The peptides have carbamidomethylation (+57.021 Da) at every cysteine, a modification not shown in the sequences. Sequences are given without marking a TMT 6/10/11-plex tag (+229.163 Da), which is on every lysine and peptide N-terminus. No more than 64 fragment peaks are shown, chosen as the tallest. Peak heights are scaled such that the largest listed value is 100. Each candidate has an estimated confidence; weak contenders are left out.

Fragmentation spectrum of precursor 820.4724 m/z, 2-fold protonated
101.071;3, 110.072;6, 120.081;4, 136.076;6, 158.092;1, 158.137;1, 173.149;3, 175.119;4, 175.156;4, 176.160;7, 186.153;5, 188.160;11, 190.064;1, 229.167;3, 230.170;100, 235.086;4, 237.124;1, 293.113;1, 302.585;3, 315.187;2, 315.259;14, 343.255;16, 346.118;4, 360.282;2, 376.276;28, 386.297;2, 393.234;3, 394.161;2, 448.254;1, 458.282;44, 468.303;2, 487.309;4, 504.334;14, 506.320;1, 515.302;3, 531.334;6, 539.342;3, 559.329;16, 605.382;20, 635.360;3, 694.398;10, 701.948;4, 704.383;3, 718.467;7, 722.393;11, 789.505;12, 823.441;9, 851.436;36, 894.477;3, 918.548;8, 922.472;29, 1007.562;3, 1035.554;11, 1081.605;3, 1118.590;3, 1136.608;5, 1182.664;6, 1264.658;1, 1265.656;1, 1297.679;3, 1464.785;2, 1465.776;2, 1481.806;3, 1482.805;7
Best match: LDTYEALTQK
Probability: 0.99
Could also be: none
Mods: only the fixed ones
Formula: C68[13C]8H124N14[15N]2O23
Theoretical neutral mass: 1638.9234 Da
Error: +4.2 ppm
Bonds covered: 9 of 9
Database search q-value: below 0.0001
Organism: Mus musculus
Observed mass: 1638.930 Da
Residues whose order the peaks leave open: none
Peak annotations: 230.170 tag ion, 458.282 b2, 851.436 b5, 922.472 b6, 376.276 y1, 605.382 y3, 343.255 b1, 559.329 b3, 315.259 a1, 504.334 y2, 789.505 y5, 722.393 b4, 1035.554 b7, 694.398 a4, 823.441 a5, 918.548 y6, 718.467 y4, 531.334 a3, 136.076 Imm-Y, 1182.664 y8, 1136.608 b8, 487.309 y2-NH3, 1081.605 y7, 1118.590 b8-H2O, 894.477 a6, 1297.679 y9, 1007.562 a7, 101.071 Imm-Q, 704.383 b4-H2O, 394.161 internal TYE, 1265.656 b9 M+1, 1264.658 b9, 293.113 internal YE

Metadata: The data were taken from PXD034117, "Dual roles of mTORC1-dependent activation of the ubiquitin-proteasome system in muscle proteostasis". The sample is from Mus musculus. Experimental condition: material: skeletal muscle. Proteolytic enzyme: trypsin. Recorded on Q Exactive HF.